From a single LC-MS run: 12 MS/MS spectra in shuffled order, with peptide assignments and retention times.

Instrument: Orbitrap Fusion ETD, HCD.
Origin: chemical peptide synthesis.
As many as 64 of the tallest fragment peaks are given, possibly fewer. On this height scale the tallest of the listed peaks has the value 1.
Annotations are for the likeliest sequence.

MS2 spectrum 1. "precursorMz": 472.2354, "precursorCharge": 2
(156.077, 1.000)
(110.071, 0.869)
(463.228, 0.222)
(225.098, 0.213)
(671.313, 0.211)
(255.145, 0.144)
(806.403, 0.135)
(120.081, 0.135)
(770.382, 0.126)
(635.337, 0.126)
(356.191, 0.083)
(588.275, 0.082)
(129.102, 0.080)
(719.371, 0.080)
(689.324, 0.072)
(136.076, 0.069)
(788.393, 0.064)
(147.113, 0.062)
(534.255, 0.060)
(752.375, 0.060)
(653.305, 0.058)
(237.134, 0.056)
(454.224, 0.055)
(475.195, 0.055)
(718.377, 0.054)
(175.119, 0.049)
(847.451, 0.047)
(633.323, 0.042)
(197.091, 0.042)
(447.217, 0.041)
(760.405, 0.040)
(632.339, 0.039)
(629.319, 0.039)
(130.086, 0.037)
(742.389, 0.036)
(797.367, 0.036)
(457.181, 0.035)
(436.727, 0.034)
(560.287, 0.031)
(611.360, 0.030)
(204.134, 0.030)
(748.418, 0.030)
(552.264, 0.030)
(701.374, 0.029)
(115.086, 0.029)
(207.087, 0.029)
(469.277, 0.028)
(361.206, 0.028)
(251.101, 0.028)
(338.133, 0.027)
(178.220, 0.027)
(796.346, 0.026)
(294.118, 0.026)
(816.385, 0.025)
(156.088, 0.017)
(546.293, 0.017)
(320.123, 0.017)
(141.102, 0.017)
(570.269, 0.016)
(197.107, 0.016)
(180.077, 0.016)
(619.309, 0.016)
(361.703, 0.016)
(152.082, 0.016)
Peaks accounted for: 156.077 y1 +H | 255.145 y2 +V | 356.191 y3 +T | 469.277 y4 +L | 632.339 y5 +Y | 719.371 y6 +S | 806.403 y7 +S | 225.098 b2 +HS | 475.195 b4 +SY | 588.275 b5 +L | 689.324 b6 +T | 788.393 b7 +V | 237.134 y2-H2O | 207.087 b2-H2O | 294.118 b3-H2O | 457.181 b4-H2O | 570.269 b5-H2O | 671.313 b6-H2O | 770.382 b7-H2O | 560.287 a5 | 760.405 a7 | 463.228 p-H2O 2+ | 251.101 internal SY | 320.123 internal SSY-H2O | 338.133 internal SSY | 110.071 immonium H | 136.076 immonium Y
Peptide: HSSYLTVH, probability 99%
RT: 19.2 min

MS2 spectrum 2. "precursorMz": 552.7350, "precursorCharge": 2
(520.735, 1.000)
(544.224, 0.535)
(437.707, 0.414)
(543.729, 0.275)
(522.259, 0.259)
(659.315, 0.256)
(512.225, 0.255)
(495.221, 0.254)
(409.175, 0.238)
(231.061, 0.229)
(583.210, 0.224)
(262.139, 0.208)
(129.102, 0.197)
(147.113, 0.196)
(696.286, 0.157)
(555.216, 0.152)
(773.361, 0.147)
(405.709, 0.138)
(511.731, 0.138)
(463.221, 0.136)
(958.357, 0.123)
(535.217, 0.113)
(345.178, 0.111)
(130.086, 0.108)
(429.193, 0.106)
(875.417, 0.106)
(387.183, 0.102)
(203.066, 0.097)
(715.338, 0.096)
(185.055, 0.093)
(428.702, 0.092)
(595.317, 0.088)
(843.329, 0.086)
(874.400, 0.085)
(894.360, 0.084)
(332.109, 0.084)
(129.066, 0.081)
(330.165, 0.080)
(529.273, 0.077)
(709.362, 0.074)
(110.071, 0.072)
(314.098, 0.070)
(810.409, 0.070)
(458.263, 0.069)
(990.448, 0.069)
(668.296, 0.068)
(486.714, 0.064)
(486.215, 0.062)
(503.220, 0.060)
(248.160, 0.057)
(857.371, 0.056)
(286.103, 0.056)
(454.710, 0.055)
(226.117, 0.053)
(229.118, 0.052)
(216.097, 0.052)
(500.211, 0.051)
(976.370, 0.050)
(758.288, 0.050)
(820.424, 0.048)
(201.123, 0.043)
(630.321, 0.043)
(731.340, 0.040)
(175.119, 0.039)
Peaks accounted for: 147.113 y1 +K | 262.139 y2 +D | 409.175 y3 +M(ox) | 522.259 y4 +I | 659.315 y5 +H | 330.165 y5 2+ | 773.361 y6 +N | 387.183 y6 2+ | 874.400 y7 +T | 437.707 y7 2+ | 495.221 y8 2+ +D | 231.061 b2 +DD | 332.109 b3 +T | 583.210 b5 +NH | 843.329 b7 +IM(ox) | 958.357 b8 +D | 129.102 y1-H2O | 130.086 y1-NH3 | 345.178 y3-CH4SO | 458.263 y4-CH4SO | 595.317 y5-CH4SO | 709.362 y6-CH4SO | 810.409 y7-CH4SO | 405.709 y7-CH4SO 2+ | 428.702 y7-H2O 2+ | 429.193 y7-NH3 2+ | 463.221 y8-CH4SO 2+ | 486.215 y8-H2O 2+ | 314.098 b3-H2O | 894.360 b8-CH4SO | 203.066 a2 | 555.216 a5 | 520.735 p-CH4SO 2+ | 543.729 p-H2O 2+ | 544.224 p-NH3 2+ | 216.097 internal TN | 512.225 internal NHIM(ox) | 110.071 immonium H | 486.714 y8-H2O 2+ M+1
Peptide: DDTNHIM(ox)DK, probability 99%
RT: 13.0 min

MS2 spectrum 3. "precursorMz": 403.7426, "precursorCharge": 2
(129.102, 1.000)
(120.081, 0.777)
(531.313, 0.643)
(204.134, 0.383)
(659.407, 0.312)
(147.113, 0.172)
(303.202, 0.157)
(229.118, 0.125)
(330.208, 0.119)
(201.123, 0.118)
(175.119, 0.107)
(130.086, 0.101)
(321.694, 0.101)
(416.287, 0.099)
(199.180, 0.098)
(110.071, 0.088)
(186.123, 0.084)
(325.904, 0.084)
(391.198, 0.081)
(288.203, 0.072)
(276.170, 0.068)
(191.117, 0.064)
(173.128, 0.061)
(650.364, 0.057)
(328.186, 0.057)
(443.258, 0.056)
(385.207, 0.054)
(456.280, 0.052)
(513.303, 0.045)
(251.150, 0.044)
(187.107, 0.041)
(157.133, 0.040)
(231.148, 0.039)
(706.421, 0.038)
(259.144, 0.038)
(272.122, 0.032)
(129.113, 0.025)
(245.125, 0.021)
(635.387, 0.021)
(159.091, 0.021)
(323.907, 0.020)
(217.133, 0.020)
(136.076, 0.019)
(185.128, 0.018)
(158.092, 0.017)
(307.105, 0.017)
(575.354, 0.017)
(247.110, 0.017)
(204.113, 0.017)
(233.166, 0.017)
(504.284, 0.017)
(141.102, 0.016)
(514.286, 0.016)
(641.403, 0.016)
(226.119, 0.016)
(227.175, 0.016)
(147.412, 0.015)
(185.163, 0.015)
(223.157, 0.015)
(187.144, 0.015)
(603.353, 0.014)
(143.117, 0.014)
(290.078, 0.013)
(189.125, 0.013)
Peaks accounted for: 147.113 y1 +K | 204.134 y2 +G | 303.202 y3 +V | 416.287 y4 +L | 531.313 y5 +D | 659.407 y6 +K | 330.208 y6 2+ | 276.170 b2 +FK | 391.198 b3 +D | 504.284 b4 +L | 603.353 b5 +V | 129.102 y1-H2O | 130.086 y1-NH3 | 186.123 y2-H2O | 187.107 y2-NH3 | 513.303 y5-H2O | 514.286 y5-NH3 | 641.403 y6-H2O | 259.144 b2-NH3 | 575.354 a5 | 201.123 internal DL-CO | 229.118 internal DL | 328.186 internal DLV | 385.207 internal DLVG | 456.280 internal KDLV | 120.081 immonium F
Peptide: FKDLVGK, probability 99%
RT: 39.8 min

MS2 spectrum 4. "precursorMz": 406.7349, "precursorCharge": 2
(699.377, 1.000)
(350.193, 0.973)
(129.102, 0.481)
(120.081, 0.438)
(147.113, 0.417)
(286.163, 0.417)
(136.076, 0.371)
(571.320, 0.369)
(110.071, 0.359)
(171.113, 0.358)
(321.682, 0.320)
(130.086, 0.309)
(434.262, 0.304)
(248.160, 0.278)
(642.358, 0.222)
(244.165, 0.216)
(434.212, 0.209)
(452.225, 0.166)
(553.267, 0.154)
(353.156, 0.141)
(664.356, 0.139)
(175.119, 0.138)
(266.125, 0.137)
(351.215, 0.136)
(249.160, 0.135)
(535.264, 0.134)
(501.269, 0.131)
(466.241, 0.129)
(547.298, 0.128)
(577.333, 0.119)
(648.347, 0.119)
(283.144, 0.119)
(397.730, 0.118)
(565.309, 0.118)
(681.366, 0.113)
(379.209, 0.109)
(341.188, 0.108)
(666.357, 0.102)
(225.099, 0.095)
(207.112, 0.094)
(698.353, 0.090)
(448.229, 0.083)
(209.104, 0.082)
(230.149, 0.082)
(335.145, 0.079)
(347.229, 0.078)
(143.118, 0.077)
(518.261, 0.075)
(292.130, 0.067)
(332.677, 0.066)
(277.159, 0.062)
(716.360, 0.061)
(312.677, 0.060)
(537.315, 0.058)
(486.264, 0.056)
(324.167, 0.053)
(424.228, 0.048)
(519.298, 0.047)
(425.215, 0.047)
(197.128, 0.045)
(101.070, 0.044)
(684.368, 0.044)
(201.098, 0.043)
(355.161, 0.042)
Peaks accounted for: 147.113 y1 +K | 248.160 y2 +T | 347.229 y3 +V | 434.262 y4 +S | 571.320 y5 +H | 286.163 y5 2+ | 642.358 y6 +A | 321.682 y6 2+ | 699.377 y7 +G | 350.193 y7 2+ | 171.113 b2 +LG | 379.209 b4 +AH | 466.241 b5 +S | 565.309 b6 +V | 666.357 b7 +T | 129.102 y1-H2O | 130.086 y1-NH3 | 230.149 y2-H2O | 277.159 y5-H2O 2+ | 312.677 y6-H2O 2+ | 681.366 y7-H2O | 341.188 y7-H2O 2+ | 448.229 b5-H2O | 547.298 b6-H2O | 648.347 b7-H2O | 143.118 a2 | 351.215 a4 | 537.315 a6 | 397.730 p-H2O 2+ | 209.104 internal AH | 225.099 internal HS | 266.125 internal GAH | 324.167 internal HSV | 353.156 internal GAHS | 425.215 internal HSVT | 110.071 immonium H
Peptide: LGAHSVTK, probability 99%
RT: 20.6 min

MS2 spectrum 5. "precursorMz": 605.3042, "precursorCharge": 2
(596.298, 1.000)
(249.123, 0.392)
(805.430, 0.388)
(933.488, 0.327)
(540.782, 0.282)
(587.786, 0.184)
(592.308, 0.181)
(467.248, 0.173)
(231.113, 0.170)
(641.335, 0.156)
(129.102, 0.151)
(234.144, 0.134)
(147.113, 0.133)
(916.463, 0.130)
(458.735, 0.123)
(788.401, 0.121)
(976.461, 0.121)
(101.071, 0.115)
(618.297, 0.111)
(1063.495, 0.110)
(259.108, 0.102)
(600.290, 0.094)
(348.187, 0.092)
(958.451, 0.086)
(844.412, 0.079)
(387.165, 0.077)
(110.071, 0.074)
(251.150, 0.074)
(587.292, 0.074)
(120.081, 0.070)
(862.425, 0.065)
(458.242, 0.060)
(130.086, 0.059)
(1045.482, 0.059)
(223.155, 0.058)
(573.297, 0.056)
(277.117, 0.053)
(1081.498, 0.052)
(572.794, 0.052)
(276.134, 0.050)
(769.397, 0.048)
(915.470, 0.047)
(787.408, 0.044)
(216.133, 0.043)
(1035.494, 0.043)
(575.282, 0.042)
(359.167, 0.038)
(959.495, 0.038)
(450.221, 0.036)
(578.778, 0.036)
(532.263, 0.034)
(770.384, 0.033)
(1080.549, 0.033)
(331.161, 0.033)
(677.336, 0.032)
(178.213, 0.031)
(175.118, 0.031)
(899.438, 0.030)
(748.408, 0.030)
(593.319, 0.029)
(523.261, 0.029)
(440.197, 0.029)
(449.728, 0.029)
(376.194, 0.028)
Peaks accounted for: 147.113 y1 +K | 234.144 y2 +S | 348.187 y3 +N | 592.308 y5 +PF | 748.408 y6 +R | 805.430 y7 +G | 933.488 y8 +Q | 467.248 y8 2+ | 1080.549 y9 +F | 540.782 y9 2+ | 277.117 b2 +EF | 618.297 b5 +QGR | 862.425 b7 +PF | 976.461 b8 +N | 1063.495 b9 +S | 129.102 y1-H2O | 130.086 y1-NH3 | 216.133 y2-H2O | 331.161 y3-NH3 | 575.282 y5-NH3 | 788.401 y7-NH3 | 915.470 y8-H2O | 916.463 y8-NH3 | 458.242 y8-H2O 2+ | 458.735 y8-NH3 2+ | 259.108 b2-H2O | 387.165 b3-H2O | 600.290 b5-H2O | 844.412 b7-H2O | 958.451 b8-H2O | 1045.482 b9-H2O | 249.123 a2 | 1035.494 a9 | 596.298 p-H2O 2+ | 276.134 internal FQ | 359.167 internal PFN | 101.071 immonium Q | 120.081 immonium F | 593.319 y5 M+1
Peptide: EFQGRPFNSK, probability 99%
RT: 18.1 min

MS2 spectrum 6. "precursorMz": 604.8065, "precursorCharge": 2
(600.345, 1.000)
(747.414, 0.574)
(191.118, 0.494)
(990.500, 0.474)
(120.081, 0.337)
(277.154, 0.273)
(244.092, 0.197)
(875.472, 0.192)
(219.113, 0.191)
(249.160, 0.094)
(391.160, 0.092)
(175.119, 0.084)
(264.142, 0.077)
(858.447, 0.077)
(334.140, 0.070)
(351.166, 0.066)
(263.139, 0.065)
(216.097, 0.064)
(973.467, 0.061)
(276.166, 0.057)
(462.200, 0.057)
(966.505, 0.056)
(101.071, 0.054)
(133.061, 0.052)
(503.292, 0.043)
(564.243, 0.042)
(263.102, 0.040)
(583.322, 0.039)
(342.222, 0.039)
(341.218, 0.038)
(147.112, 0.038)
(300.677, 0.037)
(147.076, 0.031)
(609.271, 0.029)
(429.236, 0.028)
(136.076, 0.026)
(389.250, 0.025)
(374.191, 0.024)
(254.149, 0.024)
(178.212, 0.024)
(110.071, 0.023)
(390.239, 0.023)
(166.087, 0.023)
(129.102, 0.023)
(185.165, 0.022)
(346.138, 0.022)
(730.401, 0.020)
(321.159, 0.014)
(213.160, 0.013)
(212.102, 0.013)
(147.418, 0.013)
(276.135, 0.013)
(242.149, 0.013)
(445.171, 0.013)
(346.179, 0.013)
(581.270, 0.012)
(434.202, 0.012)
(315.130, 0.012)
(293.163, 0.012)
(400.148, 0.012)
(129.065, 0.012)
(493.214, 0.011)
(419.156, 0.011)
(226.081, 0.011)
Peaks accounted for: 175.119 y1 +R | 276.166 y2 +T | 389.250 y3 +L | 503.292 y4 +N | 600.345 y5 +P | 300.677 y5 2+ | 747.414 y6 +F | 875.472 y7 +Q | 990.500 y8 +N(deam) | 219.113 b2 +AF | 334.140 b3 +N(deam) | 462.200 b4 +Q | 609.271 b5 +F | 583.322 y5-NH3 | 858.447 y7-NH3 | 429.236 y7-H2O 2+ | 973.467 y8-NH3 | 445.171 b4-NH3 | 191.118 a2 | 434.202 a4 | 581.270 a5 | 212.102 internal PN | 216.097 internal N(deam)Q-CO | 244.092 internal N(deam)Q | 263.102 internal FN(deam) | 276.135 internal QF | 391.160 internal FN(deam)Q | 101.071 immonium Q | 120.081 immonium F
Peptide: AFN(deam)QFPNLTR, probability 99%
RT: 38.1 min

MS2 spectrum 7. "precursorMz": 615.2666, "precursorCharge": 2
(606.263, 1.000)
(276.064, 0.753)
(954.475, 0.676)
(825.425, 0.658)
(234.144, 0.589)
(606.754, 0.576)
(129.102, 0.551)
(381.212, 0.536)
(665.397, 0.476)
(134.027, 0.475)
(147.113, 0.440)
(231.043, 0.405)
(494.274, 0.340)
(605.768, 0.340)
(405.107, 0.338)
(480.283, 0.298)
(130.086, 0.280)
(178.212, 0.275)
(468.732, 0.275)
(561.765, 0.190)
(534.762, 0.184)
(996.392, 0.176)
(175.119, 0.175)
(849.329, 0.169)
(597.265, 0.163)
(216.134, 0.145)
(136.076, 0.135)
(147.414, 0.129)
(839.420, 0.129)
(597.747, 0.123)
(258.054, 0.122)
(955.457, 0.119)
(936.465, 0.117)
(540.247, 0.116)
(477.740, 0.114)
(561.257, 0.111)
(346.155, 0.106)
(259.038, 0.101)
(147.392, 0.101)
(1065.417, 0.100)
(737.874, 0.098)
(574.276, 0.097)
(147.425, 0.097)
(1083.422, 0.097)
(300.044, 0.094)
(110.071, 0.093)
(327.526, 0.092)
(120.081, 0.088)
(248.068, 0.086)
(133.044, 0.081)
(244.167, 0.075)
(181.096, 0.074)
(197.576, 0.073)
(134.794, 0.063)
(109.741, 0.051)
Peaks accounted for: 147.113 y1 +K | 234.144 y2 +S | 381.212 y3 +F | 480.283 y4 +V | 665.397 y6 +GK | 825.425 y7 +C(cam) | 954.475 y8 +E | 477.740 y8 2+ | 276.064 b2 +C(cam)N(deam) | 405.107 b3 +E | 849.329 b7 | 996.392 b8 +F | 1083.422 b9 +S | 129.102 y1-H2O | 130.086 y1-NH3 | 216.134 y2-H2O | 936.465 y8-H2O | 468.732 y8-H2O 2+ | 258.054 b2-H2O | 259.038 b2-NH3 | 1065.417 b9-H2O | 133.044 a1 | 248.068 a2 | 606.263 p-H2O 2+ | 606.754 p-NH3 2+ | 346.155 internal C(cam)GK | 120.081 immonium F
Peptide: C(cam)N(deam)EC(cam)GKVFSK, probability 99%
RT: 17.3 min

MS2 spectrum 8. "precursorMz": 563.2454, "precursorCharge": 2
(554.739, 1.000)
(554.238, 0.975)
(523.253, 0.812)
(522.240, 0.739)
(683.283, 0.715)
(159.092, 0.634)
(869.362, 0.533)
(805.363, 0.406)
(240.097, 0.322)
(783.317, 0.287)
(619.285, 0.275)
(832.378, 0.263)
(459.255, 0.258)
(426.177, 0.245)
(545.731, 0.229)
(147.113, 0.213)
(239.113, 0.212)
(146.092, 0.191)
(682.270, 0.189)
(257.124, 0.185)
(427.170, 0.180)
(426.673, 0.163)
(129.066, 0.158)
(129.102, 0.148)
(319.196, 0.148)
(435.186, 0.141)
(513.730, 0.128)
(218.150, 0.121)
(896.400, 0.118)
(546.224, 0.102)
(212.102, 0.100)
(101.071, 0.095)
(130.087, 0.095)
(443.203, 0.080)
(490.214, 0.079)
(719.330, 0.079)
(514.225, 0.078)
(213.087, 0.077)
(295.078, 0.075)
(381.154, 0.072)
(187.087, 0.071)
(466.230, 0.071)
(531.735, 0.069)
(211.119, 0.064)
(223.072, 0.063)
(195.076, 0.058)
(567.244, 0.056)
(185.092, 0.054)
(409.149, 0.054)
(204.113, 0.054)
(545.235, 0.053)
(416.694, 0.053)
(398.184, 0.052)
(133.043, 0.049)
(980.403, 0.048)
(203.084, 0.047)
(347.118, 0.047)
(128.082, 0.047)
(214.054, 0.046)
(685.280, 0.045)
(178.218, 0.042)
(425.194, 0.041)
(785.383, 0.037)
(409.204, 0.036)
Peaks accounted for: 147.113 y1 +K | 218.150 y2 +A | 319.196 y3 +T | 466.230 y4 +M(ox) | 523.253 y5 +G | 683.283 y6 +C(cam) | 869.362 y7 +W | 435.186 y7 2+ | 257.124 b2 +QQ | 443.203 b3 +W | 129.102 y1-H2O | 130.087 y1-NH3 | 459.255 y5-CH4SO | 619.285 y6-CH4SO | 805.363 y7-CH4SO | 426.673 y7-NH3 2+ | 980.403 y8-NH3 | 490.214 y8-H2O 2+ | 239.113 b2-H2O | 240.097 b2-NH3 | 425.194 b3-H2O | 426.177 b3-NH3 | 101.071 a1 | 554.238 p-H2O 2+ | 347.118 internal WC(cam) | 133.043 immonium C(cam) | 159.092 immonium W | 554.739 p-H2O 2+ M+1
Peptide: QQWC(cam)GM(ox)TAK, probability 99%
RT: 15.2 min

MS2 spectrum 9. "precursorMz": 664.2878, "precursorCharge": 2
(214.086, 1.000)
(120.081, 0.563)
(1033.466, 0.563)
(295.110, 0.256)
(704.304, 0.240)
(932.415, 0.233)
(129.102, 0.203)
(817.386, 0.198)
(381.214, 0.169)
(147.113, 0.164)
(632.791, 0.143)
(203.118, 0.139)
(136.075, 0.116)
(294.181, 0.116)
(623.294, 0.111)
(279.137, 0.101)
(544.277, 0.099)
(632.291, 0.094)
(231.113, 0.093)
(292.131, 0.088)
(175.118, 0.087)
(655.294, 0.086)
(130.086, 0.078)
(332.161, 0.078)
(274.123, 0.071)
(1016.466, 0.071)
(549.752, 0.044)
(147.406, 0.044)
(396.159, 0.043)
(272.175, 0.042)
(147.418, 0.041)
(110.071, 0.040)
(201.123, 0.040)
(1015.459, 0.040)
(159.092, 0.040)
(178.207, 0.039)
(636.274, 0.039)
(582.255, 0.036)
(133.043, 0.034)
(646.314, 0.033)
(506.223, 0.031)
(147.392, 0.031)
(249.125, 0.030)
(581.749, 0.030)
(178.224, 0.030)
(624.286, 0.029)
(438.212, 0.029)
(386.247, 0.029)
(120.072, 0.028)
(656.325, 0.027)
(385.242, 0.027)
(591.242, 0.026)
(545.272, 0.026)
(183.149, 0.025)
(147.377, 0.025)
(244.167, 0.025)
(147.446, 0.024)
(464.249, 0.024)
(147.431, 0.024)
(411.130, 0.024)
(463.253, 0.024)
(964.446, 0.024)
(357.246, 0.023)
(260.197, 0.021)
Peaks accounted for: 147.113 y1 +K | 294.181 y2 +F | 381.214 y3 +S | 544.277 y4 +Y | 704.304 y5 +C(cam) | 817.386 y6 +L | 932.415 y7 +N(deam) | 1033.466 y8 +T | 295.110 b2 +FM(ox) | 396.159 b3 +T | 129.102 y1-H2O | 130.086 y1-NH3 | 1015.459 y8-H2O | 581.749 y9-H2O 2+ | 231.113 b2-CH4SO | 332.161 b3-CH4SO | 632.291 p-CH4SO 2+ | 274.123 internal LC(cam) | 411.130 internal C(cam)YS | 120.081 immonium F | 133.043 immonium C(cam) | 136.075 immonium Y | 545.272 y4 M+1 | 582.255 y9-H2O 2+ M+1 | 632.791 p-CH4SO 2+ M+1
Peptide: FM(ox)TN(deam)LC(cam)YSFK, probability 99%
RT: 37.1 min

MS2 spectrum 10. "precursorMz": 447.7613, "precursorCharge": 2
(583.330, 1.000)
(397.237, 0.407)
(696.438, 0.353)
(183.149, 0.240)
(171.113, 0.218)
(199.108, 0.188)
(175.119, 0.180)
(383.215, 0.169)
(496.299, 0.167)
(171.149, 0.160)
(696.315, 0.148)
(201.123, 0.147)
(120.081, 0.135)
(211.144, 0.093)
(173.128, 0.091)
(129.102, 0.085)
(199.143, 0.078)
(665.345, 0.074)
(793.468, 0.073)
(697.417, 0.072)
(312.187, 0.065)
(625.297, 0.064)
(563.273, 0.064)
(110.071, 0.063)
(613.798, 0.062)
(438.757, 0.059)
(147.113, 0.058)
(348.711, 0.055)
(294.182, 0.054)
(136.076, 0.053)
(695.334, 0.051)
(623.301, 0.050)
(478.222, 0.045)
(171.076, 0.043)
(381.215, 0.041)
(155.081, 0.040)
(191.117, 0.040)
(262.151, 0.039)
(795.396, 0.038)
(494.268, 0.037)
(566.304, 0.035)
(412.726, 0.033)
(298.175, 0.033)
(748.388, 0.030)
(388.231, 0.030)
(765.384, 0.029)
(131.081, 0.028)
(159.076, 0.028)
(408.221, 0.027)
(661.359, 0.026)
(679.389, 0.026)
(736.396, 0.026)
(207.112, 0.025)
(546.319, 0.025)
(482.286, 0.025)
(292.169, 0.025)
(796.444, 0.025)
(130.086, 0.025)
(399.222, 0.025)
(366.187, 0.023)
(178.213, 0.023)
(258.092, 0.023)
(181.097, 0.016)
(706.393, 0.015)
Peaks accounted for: 175.119 y1 +R | 383.215 y3 +AH | 496.299 y4 +I | 292.169 y5 2+ +S | 348.711 y6 2+ +I | 793.468 y7 +P | 397.237 y7 2+ | 199.108 b2 +TP | 399.222 b4 +IS | 366.187 y3-NH3 | 566.304 y5-NH3 | 679.389 y6-NH3 | 388.231 y7-H2O 2+ | 181.097 b2-H2O | 294.182 b3-H2O | 381.215 b4-H2O | 171.113 a2 | 438.757 p-H2O 2+ | 173.128 internal IS-CO | 183.149 internal PI-CO | 201.123 internal IS | 211.144 internal PI | 298.175 internal PIS | 110.071 immonium H
Peptide: TPISIAHR, probability 99%
RT: 21.8 min

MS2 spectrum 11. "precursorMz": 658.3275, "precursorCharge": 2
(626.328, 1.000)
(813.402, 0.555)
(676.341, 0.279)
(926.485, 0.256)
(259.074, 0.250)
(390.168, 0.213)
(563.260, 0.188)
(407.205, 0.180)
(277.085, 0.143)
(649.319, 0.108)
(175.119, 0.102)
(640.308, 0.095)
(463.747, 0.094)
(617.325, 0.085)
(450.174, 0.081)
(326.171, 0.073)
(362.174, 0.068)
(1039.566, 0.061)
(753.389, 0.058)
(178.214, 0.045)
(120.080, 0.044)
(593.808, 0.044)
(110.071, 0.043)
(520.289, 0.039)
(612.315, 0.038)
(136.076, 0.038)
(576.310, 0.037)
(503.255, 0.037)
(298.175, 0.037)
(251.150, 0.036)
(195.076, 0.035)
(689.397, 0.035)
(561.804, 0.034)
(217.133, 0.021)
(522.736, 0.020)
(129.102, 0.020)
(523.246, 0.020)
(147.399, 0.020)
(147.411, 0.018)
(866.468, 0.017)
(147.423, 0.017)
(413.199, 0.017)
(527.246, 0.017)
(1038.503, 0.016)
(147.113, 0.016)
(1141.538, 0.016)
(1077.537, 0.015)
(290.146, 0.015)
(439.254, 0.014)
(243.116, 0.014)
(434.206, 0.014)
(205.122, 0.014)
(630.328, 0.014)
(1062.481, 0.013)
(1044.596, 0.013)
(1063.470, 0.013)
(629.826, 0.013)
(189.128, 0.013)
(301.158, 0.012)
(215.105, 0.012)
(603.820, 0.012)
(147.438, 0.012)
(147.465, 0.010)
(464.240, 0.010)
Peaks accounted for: 175.119 y1 +R | 290.146 y2 +D | 450.174 y3 +C(cam) | 563.260 y4 +L | 676.341 y5 +L | 813.402 y6 +H | 407.205 y6 2+ | 926.485 y7 +L | 463.747 y7 2+ | 1039.566 y8 +I | 520.289 y8 2+ | 593.808 y9 2+ +M(ox) | 277.085 b2 +(ac)-SM(ox) | 390.168 b3 +I | 503.255 b4 +L | 640.308 b5 +H | 753.389 b6 +L | 1141.538 b9 +LC(cam)D | 561.804 y9-CH4SO 2+ | 259.074 b2-H2O | 326.171 b3-CH4SO | 439.254 b4-CH4SO | 576.310 b5-CH4SO | 689.397 b6-CH4SO | 1077.537 b9-CH4SO | 362.174 a3 | 612.315 a5 | 626.328 p-CH4SO 2+ | 649.319 p-H2O 2+ | 251.150 internal LH | 110.071 immonium H
Peptide: (ac)-SM(ox)ILHLLC(cam)DR, probability 90%
RT: 51.3 min

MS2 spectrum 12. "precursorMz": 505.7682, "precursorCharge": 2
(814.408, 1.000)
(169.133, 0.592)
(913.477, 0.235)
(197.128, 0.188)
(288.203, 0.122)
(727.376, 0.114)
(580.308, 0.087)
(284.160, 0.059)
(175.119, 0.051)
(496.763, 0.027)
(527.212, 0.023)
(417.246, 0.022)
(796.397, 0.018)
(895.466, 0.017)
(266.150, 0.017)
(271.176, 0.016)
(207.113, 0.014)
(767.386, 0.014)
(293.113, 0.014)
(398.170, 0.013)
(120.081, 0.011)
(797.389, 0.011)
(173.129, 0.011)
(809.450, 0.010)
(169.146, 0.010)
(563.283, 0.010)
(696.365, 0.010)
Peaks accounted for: 175.119 y1 +R | 288.203 y2 +I | 417.246 y3 +E | 580.308 y4 +Y | 727.376 y5 +F | 814.408 y6 +S | 913.477 y7 +V | 197.128 b2 +PV | 284.160 b3 +S | 271.176 y2-NH3 | 563.283 y4-NH3 | 796.397 y6-H2O | 797.389 y6-NH3 | 895.466 y7-H2O | 266.150 b3-H2O | 169.133 a2 | 496.763 p-H2O 2+ | 293.113 internal YE | 398.170 internal SFY | 527.212 internal SFYE | 120.081 immonium F
Peptide: PVSFYEIR, probability 99%
RT: 39.2 min